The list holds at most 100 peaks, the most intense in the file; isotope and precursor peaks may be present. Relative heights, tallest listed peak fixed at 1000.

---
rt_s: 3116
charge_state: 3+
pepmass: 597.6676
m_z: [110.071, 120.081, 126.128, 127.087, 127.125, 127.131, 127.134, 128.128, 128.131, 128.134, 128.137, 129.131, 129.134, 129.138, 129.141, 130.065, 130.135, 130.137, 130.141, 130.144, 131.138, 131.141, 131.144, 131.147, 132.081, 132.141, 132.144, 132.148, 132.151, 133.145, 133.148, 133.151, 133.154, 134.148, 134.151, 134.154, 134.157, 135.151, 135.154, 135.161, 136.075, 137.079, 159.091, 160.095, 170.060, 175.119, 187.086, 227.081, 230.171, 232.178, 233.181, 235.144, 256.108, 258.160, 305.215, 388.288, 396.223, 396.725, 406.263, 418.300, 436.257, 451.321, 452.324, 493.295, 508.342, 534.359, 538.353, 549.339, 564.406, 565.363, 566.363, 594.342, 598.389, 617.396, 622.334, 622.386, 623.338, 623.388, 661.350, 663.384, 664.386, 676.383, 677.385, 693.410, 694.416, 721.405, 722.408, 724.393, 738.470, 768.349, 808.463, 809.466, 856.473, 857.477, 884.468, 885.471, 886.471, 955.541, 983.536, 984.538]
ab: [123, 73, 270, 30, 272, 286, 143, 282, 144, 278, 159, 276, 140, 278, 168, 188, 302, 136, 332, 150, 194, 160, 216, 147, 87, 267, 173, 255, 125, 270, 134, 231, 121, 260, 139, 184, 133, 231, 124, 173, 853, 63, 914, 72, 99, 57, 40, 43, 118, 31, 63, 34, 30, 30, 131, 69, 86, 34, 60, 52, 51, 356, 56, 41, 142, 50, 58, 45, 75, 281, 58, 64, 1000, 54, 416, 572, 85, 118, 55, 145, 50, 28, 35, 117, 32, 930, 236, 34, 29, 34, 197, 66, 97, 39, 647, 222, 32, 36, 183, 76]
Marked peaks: 451.321 -> y1 +K[TMTpro], 508.342 -> y2 +G, 565.363 -> y3 +G, 622.386 -> y4 +G, 808.463 -> y5 +W, 406.263 -> b1 +[TMTpro]-T, 493.295 -> b2 +S, 622.334 -> b3 +E, 721.405 -> b4 +V, 884.468 -> b5 +Y, 983.536 -> b6 +V, 396.223 -> y5-17^2, 594.342 -> a3, 693.410 -> a4, 856.473 -> a5, 955.541 -> a6, 136.075 -> immonium Y, 159.091 -> immonium W, 305.215 -> intact tag, 126.128 -> tag reporter, 127.125 -> tag reporter, 127.131 -> tag reporter, 127.134 -> tag reporter, 128.128 -> tag reporter, 128.131 -> tag reporter, 128.134 -> tag reporter, 128.137 -> tag reporter, 129.131 -> tag reporter, 129.134 -> tag reporter, 129.138 -> tag reporter, 129.141 -> tag reporter, 130.135 -> tag reporter, 130.137 -> tag reporter, 130.141 -> tag reporter, 130.144 -> tag reporter, 131.138 -> tag reporter, 131.141 -> tag reporter, 131.144 -> tag reporter, 131.147 -> tag reporter, 132.141 -> tag reporter, 132.144 -> tag reporter, 132.148 -> tag reporter, 132.151 -> tag reporter, 133.145 -> tag reporter, 133.148 -> tag reporter, 133.151 -> tag reporter, 133.154 -> tag reporter, 134.148 -> tag reporter, 134.151 -> tag reporter, 134.154 -> tag reporter, 134.157 -> tag reporter, 135.151 -> tag reporter, 135.154 -> tag reporter, 135.161 -> tag reporter, 137.079 -> immonium Y M+1, 160.095 -> immonium W M+1, 396.725 -> y5-17^2 M+1, 452.324 -> y1 M+1, 566.363 -> y3 M+1, 623.338 -> b3 M+1, 623.388 -> y4 M+1, 694.416 -> a4 M+1, 722.408 -> b4 M+1, 809.466 -> y5 M+1, 857.477 -> a5 M+1, 885.471 -> b5 M+1, 886.471 -> b5 M+2, 984.538 -> b6 M+1
Interpretation: [TMTpro]-TSEVYVWGGGK[TMTpro] - 0.99
Chemical formula: C70[13C]14H129N15[15N]4O23
Theoretical neutral mass: 1789.9860 Da
Precursor error: -2.8 ppm
Matched intensity: 83%
Residues the ladder does not order: none

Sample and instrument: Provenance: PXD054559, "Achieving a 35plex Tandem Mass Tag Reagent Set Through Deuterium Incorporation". Species sampled: Homo sapiens. Experimental condition: material: cells. The proteins were cleaved with trypsin. Fragmented by HCD.